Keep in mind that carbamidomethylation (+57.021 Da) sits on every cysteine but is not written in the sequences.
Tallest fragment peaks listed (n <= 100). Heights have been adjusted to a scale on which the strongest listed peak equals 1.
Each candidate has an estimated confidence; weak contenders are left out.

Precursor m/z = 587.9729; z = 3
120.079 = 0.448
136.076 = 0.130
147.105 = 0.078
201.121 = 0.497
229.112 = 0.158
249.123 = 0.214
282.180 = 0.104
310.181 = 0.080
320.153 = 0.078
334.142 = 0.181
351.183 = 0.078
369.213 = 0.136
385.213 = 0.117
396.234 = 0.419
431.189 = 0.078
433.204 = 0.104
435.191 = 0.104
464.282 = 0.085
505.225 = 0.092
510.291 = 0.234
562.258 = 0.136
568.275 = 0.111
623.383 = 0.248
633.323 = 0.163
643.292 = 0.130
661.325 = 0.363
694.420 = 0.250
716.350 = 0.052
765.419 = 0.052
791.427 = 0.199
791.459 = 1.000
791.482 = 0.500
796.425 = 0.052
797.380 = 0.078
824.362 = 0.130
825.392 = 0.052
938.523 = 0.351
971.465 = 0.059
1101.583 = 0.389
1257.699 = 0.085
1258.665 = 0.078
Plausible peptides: {"DIFEGVYFPAISLYK": "99%"}
Mods: none
Elemental formula: C87H124N16O23
Backbone bonds with an ion: 9 of 14
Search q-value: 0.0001
Neutral mass: 1760.897 Da
Peaks accounted for: 120.079 is F immonium, 136.076 is Y immonium, 201.121 is a2, 310.181 is y2, 334.142 is internal-FEG, 396.234 is y7^2, 505.225 is b4, 510.291 is y4, 562.258 is b5, 623.383 is y5, 661.325 is b6, 694.420 is y6, 791.459 is y7, 938.523 is y8, 971.465 is b8, 1101.583 is y9, 1257.699 is y11

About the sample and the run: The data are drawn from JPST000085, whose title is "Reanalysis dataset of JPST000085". The sample comes from Homo sapiens. Sample details: strain: 585A1 induced pluripotent stem cell line; material: cells. Proteins were cut into peptides with trypsin. Measurements were performed with TripleTOF 5600 as the instrument.